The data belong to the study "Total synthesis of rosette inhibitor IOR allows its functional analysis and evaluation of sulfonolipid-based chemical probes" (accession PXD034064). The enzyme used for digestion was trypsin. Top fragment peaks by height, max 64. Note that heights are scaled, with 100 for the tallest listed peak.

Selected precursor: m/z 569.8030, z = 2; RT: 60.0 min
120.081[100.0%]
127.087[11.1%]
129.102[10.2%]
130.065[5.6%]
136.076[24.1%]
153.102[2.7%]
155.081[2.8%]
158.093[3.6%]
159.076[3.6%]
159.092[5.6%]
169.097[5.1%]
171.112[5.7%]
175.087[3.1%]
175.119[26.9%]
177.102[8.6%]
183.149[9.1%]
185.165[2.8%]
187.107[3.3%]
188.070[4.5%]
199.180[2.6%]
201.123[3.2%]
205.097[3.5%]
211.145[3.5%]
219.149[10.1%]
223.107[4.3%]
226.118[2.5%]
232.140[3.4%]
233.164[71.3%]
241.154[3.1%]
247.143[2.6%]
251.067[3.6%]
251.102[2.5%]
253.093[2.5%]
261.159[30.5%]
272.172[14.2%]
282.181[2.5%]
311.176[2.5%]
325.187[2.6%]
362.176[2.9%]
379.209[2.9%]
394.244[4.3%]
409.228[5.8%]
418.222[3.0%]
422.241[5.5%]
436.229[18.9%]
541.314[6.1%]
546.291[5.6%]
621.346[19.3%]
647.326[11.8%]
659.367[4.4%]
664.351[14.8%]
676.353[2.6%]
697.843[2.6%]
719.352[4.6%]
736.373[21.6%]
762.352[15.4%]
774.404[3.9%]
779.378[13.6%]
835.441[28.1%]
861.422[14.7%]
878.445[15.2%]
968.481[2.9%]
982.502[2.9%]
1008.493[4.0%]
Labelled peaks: no assignments
Top candidate: no peptide assigned